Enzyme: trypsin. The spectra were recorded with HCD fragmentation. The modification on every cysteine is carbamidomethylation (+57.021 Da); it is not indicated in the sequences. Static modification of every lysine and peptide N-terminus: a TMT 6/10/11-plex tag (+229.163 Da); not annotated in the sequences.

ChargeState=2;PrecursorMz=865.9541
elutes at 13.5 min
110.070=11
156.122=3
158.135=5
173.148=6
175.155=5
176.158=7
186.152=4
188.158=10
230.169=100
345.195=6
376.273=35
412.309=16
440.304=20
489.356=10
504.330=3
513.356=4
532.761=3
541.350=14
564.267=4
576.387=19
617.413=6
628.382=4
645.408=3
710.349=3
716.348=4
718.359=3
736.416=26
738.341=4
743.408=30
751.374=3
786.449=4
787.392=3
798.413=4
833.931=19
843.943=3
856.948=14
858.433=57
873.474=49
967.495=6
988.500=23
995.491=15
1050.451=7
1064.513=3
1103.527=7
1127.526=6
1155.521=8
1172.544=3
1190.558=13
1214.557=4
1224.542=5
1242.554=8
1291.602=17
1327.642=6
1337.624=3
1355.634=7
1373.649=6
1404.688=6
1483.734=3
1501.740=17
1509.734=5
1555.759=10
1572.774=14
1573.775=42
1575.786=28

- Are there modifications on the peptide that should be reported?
  No modification to report.

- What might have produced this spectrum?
  1. PLTSDDHCSLK | 99%

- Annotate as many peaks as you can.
  110.070 imm. H | 230.169 cleaved tag | 376.273 y1 | 412.309 a2 | 440.304 b2 | 489.356 y2 | 513.356 a3 | 541.350 b3 | 576.387 y3 | 628.382 b4 | 736.416 y4 | 743.408 b5 | 856.948 precursor-H2O^2 | 858.433 b6 | 873.474 y5 | 967.495 a7 | 988.500 y6 | 995.491 b7 | 1103.527 y7 | 1127.526 a8 | 1155.521 b8 | 1172.544 y8-H2O | 1190.558 y8 | 1214.557 a9 | 1224.542 b9-H2O | 1242.554 b9 | 1291.602 y9 | 1327.642 a10 | 1337.624 b10-H2O | 1355.634 b10 | 1404.688 y10